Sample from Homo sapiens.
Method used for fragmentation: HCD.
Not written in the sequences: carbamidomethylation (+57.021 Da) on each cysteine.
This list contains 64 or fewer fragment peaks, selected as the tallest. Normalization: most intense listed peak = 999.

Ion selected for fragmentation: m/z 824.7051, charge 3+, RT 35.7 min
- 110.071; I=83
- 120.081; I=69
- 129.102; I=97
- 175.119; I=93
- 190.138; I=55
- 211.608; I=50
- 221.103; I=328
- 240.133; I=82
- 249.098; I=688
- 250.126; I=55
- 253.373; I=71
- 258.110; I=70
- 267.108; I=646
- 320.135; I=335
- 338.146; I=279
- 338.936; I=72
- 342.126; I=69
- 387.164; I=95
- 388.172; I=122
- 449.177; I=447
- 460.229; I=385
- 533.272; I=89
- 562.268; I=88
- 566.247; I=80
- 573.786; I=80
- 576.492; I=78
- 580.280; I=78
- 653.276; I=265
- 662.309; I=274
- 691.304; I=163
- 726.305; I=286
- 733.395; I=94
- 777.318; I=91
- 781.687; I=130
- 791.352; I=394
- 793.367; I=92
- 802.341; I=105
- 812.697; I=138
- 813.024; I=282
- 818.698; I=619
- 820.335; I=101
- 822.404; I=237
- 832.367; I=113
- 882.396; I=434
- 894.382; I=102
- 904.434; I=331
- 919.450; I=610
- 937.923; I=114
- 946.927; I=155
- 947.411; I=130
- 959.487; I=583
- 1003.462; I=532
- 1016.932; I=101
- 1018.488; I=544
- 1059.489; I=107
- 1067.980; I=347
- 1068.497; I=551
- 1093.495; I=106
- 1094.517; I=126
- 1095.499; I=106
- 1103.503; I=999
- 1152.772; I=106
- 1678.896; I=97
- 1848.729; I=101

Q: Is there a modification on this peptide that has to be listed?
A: Yes. On the peptide: deamidation on Q1.

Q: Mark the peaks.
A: 110.07: imm(H); 175.12: y1; 249.10: b2-H2O; 258.11: int. EQ; 267.11: b2; 320.14: b3-H2O; 338.15: b3; 449.18: b4-H2O; 533.27: y4; 562.27: b5-H2O; 573.79: y9++; 580.28: b5; 662.31: y5; 691.30: b6-H2O; 781.69: y19+++; 791.35: y6; 818.70: precursor-H2O+++; 832.37: b14-H2O++; 882.40: y14++; 904.43: y7; 937.92: y15-H2O++; 946.93: y15++; 1003.46: y16++; 1018.49: y8; 1067.98: y17++; 1103.50: y18++

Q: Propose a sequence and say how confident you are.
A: Q[Deamidated]HAELETEEEEKNLEEQTER
How sure: 0.99